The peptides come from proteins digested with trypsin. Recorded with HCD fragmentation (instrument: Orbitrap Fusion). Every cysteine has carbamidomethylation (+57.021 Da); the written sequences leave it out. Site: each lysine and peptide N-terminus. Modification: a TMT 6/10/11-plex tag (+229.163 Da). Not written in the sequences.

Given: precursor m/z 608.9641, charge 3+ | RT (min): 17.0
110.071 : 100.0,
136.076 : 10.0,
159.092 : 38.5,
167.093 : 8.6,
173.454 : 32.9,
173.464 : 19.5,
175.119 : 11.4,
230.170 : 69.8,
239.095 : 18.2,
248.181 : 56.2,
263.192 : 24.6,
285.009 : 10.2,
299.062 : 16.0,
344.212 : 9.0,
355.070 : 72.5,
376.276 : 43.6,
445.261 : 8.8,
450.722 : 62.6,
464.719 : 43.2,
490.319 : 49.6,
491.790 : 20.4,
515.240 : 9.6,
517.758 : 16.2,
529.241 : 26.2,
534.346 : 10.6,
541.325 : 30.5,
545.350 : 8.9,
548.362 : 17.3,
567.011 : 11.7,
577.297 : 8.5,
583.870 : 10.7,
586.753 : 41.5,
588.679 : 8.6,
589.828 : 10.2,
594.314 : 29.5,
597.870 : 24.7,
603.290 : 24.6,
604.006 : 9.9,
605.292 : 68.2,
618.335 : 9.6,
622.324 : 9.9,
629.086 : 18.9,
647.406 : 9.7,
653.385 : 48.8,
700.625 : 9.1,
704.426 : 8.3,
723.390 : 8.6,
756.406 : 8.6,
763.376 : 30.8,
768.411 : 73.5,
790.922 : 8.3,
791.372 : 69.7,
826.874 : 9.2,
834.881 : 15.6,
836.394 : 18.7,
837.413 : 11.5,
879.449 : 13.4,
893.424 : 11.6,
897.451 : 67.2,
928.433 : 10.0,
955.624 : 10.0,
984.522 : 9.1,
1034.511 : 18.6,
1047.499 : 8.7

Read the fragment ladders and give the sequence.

Precursor at m/z 608.9641 and 3+, hence neutral mass 1823.870 Da.

y series, reading in from the C-terminus, initial value water plus a proton (19.018):
y1 376.276: +357.258 = K(+229.16)
y2 490.319: +114.043 = N
y3 653.385: +163.066 = Y
y4 768.411: +115.026 = D
y5 897.451: +129.040 = E
y6 1034.511: +137.060 = H
Gap from the last y ion to MH+: 790.37 = an open gap

b ladder from the N-terminus, baseline proton = 1.007:
b1 344.212: +343.205 = N with the terminal +229.16
b2 445.261: +101.049 = T
b3 605.292: +160.031 = C(+57.02)
b4 791.372: +186.080 = W
b5 928.433: +137.061 = H

The peptide in the match is NTCWHEDYNK, at 1823.867 Da by calculation.

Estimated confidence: 99%
Fragment annotation:
* 110.071 = H immonium
* 136.076 = Y immonium
* 159.092 = W immonium
* 230.170 = intact tag
* 344.212 = b1
* 376.276 = y1
* 445.261 = b2
* 464.719 = b5²⁺
* 490.319 = y2
* 517.758 = y6²⁺
* 529.241 = b6²⁺
* 577.297 = a3
* 586.753 = b7²⁺
* 603.290 = precursor-NH3³⁺
* 605.292 = b3
* 653.385 = y3
* 763.376 = a4
* 768.411 = y4
* 791.372 = b4
* 879.449 = y5-H2O
* 897.451 = y5
* 928.433 = b5
* 1034.511 = y6